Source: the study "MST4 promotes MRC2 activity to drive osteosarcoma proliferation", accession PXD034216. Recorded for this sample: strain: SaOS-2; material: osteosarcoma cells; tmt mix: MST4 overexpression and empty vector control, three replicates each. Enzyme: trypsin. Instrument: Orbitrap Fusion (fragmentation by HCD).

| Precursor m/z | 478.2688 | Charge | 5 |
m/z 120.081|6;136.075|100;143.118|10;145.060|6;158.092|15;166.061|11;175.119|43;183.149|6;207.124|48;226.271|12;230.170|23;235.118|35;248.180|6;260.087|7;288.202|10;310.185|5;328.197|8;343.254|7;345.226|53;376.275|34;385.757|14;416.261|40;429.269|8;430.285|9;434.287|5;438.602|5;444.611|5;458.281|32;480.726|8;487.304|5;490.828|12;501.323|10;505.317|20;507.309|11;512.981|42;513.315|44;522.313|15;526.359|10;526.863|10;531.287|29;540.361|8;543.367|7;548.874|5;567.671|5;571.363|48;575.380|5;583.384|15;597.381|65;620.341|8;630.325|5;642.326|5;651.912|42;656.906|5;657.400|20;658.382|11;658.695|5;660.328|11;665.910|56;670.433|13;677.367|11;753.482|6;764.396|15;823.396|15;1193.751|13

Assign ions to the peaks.
175.119 y1 +R
288.202 y2 +L
345.226 y3 +G
416.261 y4 +A
531.287 y5 +D
660.328 y6 +E
823.396 y7 +Y
480.726 y8++ +H
343.254 b1 +(+229.16)-L
430.285 b2 +S
501.323 b3 +A
385.757 b5++ +LR
434.287 b6++ +P
490.828 b7++ +I
540.361 b8++ +V
1193.751 b9 +N
597.381 b9++
665.910 b10++ +H
522.313 b12+++ +PH
158.092 y1-NH3
328.197 y3-NH3
642.326 y6-H2O
753.482 b5-NH3
656.906 b10-H2O++
657.400 b10-NH3++
207.124 internal-HP-CO
235.118 internal-HP
136.075 imm. Y
230.170 cleaved tag

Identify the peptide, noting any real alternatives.
(+229.16)-LSALRPIVNHPHYEDAGLR
Conf.: 99%

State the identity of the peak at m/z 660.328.
The peak at m/z 660.328 is y6: the last 6 residues (EDAGLR), charge 1+.

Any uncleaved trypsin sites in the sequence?
No, none.

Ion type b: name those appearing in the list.
b1, b2, b3, b5, b6, b7, b8, b9, b10 and b12.

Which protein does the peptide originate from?
Protein C-mannosyl-transferase DPY19L1 (DPY19L1, Q2PZI1), residues 564 to 582.